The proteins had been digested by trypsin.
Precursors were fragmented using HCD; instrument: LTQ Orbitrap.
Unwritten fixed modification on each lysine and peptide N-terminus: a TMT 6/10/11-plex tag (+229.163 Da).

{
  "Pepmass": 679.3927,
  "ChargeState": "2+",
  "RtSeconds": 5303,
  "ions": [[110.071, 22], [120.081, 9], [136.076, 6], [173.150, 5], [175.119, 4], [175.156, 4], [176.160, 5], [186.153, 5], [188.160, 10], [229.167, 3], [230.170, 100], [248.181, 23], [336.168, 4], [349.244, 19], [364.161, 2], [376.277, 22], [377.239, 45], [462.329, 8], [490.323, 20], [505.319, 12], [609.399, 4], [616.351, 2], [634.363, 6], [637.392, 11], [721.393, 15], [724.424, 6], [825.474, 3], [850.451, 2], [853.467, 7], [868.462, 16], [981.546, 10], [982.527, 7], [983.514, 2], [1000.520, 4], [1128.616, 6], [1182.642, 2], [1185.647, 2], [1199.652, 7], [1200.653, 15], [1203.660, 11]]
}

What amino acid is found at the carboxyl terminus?
Lysine (K).

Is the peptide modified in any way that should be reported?
No modifications to list.

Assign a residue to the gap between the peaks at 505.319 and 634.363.
The gap is 129.044, which matches glutamate (E), residue mass 129.043.

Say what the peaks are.
ion	m/z
y1	376.277
y2	505.319
y3	634.363
y4	721.393
y5	868.462
y6	981.546
b1	377.239
b2	490.323
b3	637.392
b4	724.424
b5	853.467
y3-H2O	616.351
y5-H2O	850.451
a1	349.244
a2	462.329
a3	609.399
a5	825.474
imm F	120.081
whole tag	230.170

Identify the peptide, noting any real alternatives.
FIFSEEK
ID confidence: very strong
Runners-up: none

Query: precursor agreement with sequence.
With a calculated m/z of 679.3920, the error comes to +1.0 ppm.

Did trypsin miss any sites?
Zero missed sites.

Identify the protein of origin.
Nucleolar transcription factor 1 (UBTF, P17480), residues 415 to 421.

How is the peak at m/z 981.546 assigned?
m/z 981.546: y6, the last 6 residues (IFSEEK), charge 1+.